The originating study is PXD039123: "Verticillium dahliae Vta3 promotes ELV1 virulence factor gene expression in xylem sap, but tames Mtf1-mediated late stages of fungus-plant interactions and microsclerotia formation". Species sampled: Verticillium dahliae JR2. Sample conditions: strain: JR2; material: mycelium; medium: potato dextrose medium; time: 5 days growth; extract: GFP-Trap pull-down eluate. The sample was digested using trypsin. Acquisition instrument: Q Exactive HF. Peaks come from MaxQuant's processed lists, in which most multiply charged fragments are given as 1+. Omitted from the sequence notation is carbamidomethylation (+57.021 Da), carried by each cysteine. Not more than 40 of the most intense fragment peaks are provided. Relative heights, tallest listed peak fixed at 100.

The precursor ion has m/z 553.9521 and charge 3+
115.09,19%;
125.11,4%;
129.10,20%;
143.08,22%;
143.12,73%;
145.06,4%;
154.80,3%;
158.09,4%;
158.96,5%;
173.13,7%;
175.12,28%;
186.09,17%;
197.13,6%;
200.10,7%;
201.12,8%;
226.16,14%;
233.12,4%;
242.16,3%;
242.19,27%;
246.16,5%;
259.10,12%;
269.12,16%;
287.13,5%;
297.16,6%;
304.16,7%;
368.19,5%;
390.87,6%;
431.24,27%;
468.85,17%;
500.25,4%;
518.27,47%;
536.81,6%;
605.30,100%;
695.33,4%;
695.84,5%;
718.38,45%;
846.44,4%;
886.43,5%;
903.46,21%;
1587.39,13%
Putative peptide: AAGSVSGNIGQLSSGQAR 99%
Modifications: none | Monoisotopic mass: 1658.8336 Da | Backbone bonds with an ion: 11 of 17 | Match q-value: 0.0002 | From protein: Uncharacterized protein (BJF96_g1125, A0A2J8F6R5) | Residues: 31-48 | Species: Verticillium dahliae | Residues the ladder does not order: V5-I9, G15-Q16
Peak labels:
115.09,19% [a2];
125.11,4% [?];
129.10,20% [?];
143.08,22% [b2];
143.12,73% [?];
145.06,4% [internal GS];
154.80,3% [?];
158.09,4% [y1-NH3];
158.96,5% [?];
173.13,7% [internal LS-CO];
175.12,28% [y1];
186.09,17% [internal GQ];
197.13,6% [?];
200.10,7% [b3];
201.12,8% [internal LS];
226.16,14% [?];
233.12,4% [?];
242.16,3% [?];
242.19,27% [?];
246.16,5% [y2];
259.10,12% [internal SGN];
269.12,16% [b4-H2O];
287.13,5% [b4];
297.16,6% [?];
304.16,7% [?];
368.19,5% [b5-H2O];
390.87,6% [?];
431.24,27% [y4];
468.85,17% [?];
500.25,4% [y5-H2O];
518.27,47% [y5];
536.81,6% [?];
605.30,100% [y6];
695.33,4% [?];
695.84,5% [?];
718.38,45% [y7];
846.44,4% [y8];
886.43,5% [y9-NH3];
903.46,21% [y9];
1587.39,13% [?]